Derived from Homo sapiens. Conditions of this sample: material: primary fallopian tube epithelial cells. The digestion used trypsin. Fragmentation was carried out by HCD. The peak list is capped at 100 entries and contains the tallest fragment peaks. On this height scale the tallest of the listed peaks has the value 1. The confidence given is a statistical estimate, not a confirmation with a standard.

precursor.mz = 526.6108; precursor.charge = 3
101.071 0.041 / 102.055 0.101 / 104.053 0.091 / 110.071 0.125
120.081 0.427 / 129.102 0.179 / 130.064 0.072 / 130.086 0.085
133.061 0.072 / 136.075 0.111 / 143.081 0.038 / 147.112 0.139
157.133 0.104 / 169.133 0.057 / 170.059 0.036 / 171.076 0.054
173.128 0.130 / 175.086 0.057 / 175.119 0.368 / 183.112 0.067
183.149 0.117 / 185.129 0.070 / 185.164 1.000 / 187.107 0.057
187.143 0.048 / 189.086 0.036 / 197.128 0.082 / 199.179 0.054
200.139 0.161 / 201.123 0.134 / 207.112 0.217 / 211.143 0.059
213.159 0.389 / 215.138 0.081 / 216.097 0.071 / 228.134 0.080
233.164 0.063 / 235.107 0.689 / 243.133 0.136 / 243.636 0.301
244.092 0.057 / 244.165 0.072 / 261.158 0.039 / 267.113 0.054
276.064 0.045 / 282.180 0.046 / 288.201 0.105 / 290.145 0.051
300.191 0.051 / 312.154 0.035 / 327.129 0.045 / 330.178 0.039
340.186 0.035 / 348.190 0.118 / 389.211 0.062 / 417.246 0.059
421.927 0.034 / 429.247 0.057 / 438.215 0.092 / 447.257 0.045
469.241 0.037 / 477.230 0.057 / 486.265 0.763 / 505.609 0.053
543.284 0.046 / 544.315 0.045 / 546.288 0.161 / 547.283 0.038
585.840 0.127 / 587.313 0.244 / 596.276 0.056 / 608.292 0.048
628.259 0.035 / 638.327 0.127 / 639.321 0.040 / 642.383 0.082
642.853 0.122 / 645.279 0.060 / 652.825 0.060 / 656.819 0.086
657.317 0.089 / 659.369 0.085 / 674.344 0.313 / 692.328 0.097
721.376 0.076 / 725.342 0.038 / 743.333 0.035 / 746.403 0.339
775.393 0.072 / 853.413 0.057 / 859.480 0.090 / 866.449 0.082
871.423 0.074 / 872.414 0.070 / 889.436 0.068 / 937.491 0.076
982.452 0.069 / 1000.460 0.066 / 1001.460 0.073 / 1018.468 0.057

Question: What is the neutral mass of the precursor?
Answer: Computed: 1576.811 Da. Method: (m/z − 1.00728) × 3.

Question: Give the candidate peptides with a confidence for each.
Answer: VISFIENTSTPVDR - very strong

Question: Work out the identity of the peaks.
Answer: {"y1": 175.119, "y2": 290.145, "y3": 389.211, "y4": 486.265, "y4(2+)": 243.636, "y5": 587.313, "y6": 674.344, "y7": 775.393, "y8": 889.436, "y9": 1018.468, "b2": 213.159, "b3": 300.191, "b4": 447.257, "y4-NH3": 469.241, "y6-NH3": 657.317, "y8-H2O": 871.423, "y8-NH3": 872.414, "y9-H2O": 1000.460, "b3-H2O": 282.180, "b4-H2O": 429.247, "a2": 185.164, "PV-CO internal": 169.133, "TS-H2O internal": 171.076, "IS-CO internal": 173.128, "IS-H2O internal": 183.112, "TS internal": 189.086, "PV internal": 197.128, "IS internal": 201.123, "SF-CO internal": 207.112, "IE-CO internal": 215.138, "NT internal": 216.097, "FI-CO internal": 233.164, "SF internal": 235.107, "IE internal": 243.133, "EN internal": 244.092, "FI internal": 261.158, "PVD internal": 312.154, "ISF-H2O internal": 330.178, "ISF internal": 348.190, "SFIE internal": 477.230, "E immonium": 102.055, "F immonium": 120.081, "y9-H2O+i": 1001.460}

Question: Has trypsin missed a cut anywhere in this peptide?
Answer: No missed cleavages.